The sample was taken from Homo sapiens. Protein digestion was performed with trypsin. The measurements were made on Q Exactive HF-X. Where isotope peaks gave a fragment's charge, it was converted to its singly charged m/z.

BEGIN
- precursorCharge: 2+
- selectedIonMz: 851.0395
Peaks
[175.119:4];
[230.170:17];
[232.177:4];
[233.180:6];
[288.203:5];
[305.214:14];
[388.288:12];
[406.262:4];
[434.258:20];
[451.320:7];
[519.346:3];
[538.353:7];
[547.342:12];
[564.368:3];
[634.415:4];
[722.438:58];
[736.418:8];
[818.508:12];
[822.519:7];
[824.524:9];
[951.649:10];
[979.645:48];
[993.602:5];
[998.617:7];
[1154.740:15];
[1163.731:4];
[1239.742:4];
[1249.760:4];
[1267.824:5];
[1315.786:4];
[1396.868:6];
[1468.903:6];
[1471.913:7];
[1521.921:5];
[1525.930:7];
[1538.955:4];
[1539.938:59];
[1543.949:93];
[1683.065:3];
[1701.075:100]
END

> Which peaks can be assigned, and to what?
- y1 +K(tmtpro), 451.320
- y2 +S, 538.353
- y4 +PS, 722.438
- y5 +K(tmtpro), 1154.740
- y6 +I, 1267.824
- y6++, 634.415
- b1 +(tmtpro)-E, 434.258
- b2 +I, 547.342
- b3 +K(tmtpro), 979.645
- b5 +PS, 1163.731
- a1, 406.262
- a2, 519.346
- a3, 951.649
- precursor, 1701.075
- intact tag, 305.214

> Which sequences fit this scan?
(tmtpro)-EIK(tmtpro)PSSK(tmtpro) (fairly confident); (tmtpro)-ELK(tmtpro)PSSK(tmtpro) (doubtful)

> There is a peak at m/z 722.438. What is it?
For m/z 722.438, the assignment is y4: the last 4 residues (PSSK), charge 1+.

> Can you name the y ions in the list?
y1, y2, y4, y5 and y6.

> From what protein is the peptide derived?
Myosin-binding protein C, fast-type (MYBPC2, Q14324), residues 295 to 301; number of other genes with the same peptide: 2.